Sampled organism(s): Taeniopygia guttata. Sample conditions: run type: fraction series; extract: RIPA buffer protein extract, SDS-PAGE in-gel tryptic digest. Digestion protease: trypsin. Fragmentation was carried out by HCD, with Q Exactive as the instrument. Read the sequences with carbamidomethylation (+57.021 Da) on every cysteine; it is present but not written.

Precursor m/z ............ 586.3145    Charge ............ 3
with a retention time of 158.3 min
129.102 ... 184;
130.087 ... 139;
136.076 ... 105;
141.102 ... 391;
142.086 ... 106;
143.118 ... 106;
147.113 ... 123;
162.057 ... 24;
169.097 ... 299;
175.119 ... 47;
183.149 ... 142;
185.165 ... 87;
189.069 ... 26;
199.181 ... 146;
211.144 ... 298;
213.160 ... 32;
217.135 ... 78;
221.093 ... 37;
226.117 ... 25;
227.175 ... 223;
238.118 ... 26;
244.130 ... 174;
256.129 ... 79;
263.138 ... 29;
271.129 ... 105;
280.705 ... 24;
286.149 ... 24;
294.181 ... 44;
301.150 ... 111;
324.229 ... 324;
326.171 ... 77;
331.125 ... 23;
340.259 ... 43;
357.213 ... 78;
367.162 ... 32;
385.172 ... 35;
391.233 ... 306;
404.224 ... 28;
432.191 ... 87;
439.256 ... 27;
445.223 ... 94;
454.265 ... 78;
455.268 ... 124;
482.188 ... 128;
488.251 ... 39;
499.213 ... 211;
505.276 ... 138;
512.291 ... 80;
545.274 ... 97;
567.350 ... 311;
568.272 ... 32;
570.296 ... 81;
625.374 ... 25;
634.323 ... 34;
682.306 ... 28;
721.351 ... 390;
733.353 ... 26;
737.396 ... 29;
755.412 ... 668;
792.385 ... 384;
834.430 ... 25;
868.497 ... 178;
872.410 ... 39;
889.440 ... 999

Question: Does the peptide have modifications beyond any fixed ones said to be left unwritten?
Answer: Modifications to report: none.

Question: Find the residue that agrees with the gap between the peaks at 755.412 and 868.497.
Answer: The spacing of 113.085 matches leucine or isoleucine (L/I), whose residue mass is 113.084.

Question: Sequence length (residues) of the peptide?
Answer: 16 residues long.

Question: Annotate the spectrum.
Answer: 129.102 y1-18 | 130.087 y1-17 | 141.102 internal-PA-28 | 147.113 y1 | 169.097 internal-PA | 183.149 internal-PL-28 | 189.069 internal-MG | 199.181 internal-LL-28 | 211.144 internal-PL | 226.117 b2-18 | 227.175 internal-LL | 238.118 internal-PAS-18 | 244.130 b2 | 256.129 internal-PAS | 294.181 y2 | 324.229 internal-PLL | 326.171 internal-DPL | 331.125 internal-SEN | 385.172 internal-PASE | 391.233 y3 | 439.256 internal-DPLL | 445.223 y8^2 | 454.265 b4 | 455.268 internal-PLLM | 488.251 y4-17 | 499.213 internal-PASEN | 505.276 y4 | 512.291 internal-PLLMG | 567.350 b5 | 625.374 internal-PLLMGI | 634.323 y5 | 721.351 y6 | 737.396 b7-18 | 755.412 b7 | 792.385 y7 | 868.497 b8 | 872.410 y8-17 | 889.440 y8

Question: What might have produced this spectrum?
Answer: {"KDPLLMGIPASENPFK": 0.99}

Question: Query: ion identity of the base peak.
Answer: The peak at m/z 889.440 belongs to y8, i.e. the last 8 residues (PASENPFK), charge 1+.

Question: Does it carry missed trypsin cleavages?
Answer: 1, after K1.

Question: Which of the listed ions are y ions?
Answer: y1, y2, y3, y4, y5, y6, y7 and y8.